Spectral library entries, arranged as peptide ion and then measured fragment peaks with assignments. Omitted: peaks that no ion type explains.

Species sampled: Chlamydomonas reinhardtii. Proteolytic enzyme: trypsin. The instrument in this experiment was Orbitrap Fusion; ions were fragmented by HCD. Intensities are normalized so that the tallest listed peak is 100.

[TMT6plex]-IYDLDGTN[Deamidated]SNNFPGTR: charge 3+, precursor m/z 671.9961
120.081, int 9 [Imm-F]; 136.075, int 4 [Imm-Y]; 141.065, int 2 [internal GT-H2O]; 158.092, int 2 [y1-NH3]; 159.076, int 2 [internal GT]; 175.071, int 3 [internal N[Deamidated]S-CO]; 175.119, int 11 [y1]; 184.071, int 2 [internal SN-H2O]
202.083, int 2 [internal SN]; 203.065, int 3 [internal N[Deamidated]S]; 215.625, int 6 [y4^2]; 229.093, int 4 [internal NN]; 229.118, int 4 [internal DL]; 230.171, int 13 [intact tag]; 276.167, int 2 [y2]; 315.258, int 9 [a1]
333.188, int 11 [y3]; 343.255, int 18 [b1]; 413.214, int 17 [y4-NH3]; 430.241, int 100 [y4]; 506.319, int 14 [b2]; 560.286, int 2 [y5-NH3]; 577.310, int 27 [y5]; 621.346, int 94 [b3]
674.332, int 4 [y6-NH3]; 691.353, int 23 [y6]; 734.429, int 33 [b4]; 788.366, int 5 [y7-NH3]; 805.397, int 30 [y7]; 849.457, int 53 [b5]; 875.399, int 4 [y8-NH3]; 876.404, int 4 [y8-NH3 13C]
888.464, int 2 [b6-H2O]; 892.430, int 19 [y8]; 906.480, int 31 [b6]; 989.508, int 8 [b7-H2O]; 990.438, int 10 [y9-NH3]; 1007.464, int 34 [y9]; 1104.539, int 3 [b8-H2O]; 1108.504, int 3 [y10]
1122.553, int 4 [b8]; 1148.505, int 3 [y11-NH3]; 1191.583, int 3 [b9-H2O]; 1209.591, int 2 [b9]
Conf.: high

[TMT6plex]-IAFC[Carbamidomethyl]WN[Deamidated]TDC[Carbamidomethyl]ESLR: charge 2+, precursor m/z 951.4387
120.080, int 15 [Imm-F]; 133.043, int 11 [Imm-C(cam)]; 158.092, int 12 [y1-NH3]; 175.119, int 42 [y1]; 230.170, int 100 [intact tag]; 315.260, int 26 [a1]; 343.255, int 29 [b1]; 375.232, int 14 [y3]
414.293, int 29 [b2]; 561.360, int 16 [b3]; 664.311, int 33 [y5]; 693.395, int 16 [a4]; 721.394, int 19 [b4]; 880.382, int 66 [y7]; 995.418, int 21 [y8]; 1022.505, int 31 [b6]
1123.553, int 12 [b7]; 1488.600, int 11 [y11]; 1559.646, int 18 [y12]
Conf.: high

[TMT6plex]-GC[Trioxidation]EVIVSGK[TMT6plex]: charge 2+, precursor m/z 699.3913
230.170, int 20 [intact tag]; 287.191, int 7 [b1]; 376.278, int 11 [y1]; 433.298, int 19 [y2]; 438.188, int 24 [b2]; 520.330, int 47 [y3]; 539.236, int 19 [a3]; 567.229, int 86 [b3]
619.399, int 72 [y4]; 638.305, int 7 [a4]; 666.293, int 19 [b4]; 690.395, int 100 [prec-H2O^2]; 732.484, int 68 [y5]; 779.391, int 5 [b5]; 831.553, int 55 [y6]; 960.598, int 18 [y7]
Conf.: fairly high